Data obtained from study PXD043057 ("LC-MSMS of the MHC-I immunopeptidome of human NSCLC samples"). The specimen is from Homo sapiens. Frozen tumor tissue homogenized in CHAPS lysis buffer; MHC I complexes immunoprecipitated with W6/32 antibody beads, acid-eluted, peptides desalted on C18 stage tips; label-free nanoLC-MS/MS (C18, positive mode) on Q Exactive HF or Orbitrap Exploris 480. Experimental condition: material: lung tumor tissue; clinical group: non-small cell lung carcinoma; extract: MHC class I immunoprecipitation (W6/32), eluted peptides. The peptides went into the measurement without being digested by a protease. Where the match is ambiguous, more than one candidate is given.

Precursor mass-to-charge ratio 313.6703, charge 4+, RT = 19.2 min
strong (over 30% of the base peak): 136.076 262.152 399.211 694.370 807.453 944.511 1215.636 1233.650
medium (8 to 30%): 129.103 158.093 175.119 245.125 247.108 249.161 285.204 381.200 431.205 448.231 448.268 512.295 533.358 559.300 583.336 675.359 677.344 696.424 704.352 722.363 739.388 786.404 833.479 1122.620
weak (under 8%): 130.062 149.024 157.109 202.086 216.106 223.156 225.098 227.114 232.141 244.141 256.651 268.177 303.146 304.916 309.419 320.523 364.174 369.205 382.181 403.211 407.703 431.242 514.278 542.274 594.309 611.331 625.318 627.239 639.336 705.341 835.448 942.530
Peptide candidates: {"EYRKYIHSR": "99%"}
Chemical formula: C56H86N18O15
Calculated mass: 1250.6520 Da
Precursor error: +0.1 ppm
Bonds covered: 7 of 8
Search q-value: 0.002
Organism: Homo sapiens
Precursor neutral mass: 1250.652 Da
Stretches of unproven order: R3-K4
Labelled peaks: imm(Y) at 136.076; y1-H2O at 157.109; y1-NH3 at 158.093; y1 at 175.119; b3-H2O^2 at 216.106; int(HS) at 225.098; y2-H2O at 244.141; y2-NH3 at 245.125; y4^2 at 256.651; y2 at 262.152; int(RK) at 285.204; y7^3 at 320.523; y3-H2O at 381.200; y3-NH3 at 382.181; y3 at 399.211; b3-H2O at 431.205; int(YRK) at 448.268; y4 at 512.295; b4-H2O at 559.300; int(YRKY) at 611.331; y5 at 675.359; b5-H2O at 722.363; b6-H2O at 835.448; y7-NH3 at 942.530; y8 at 1122.620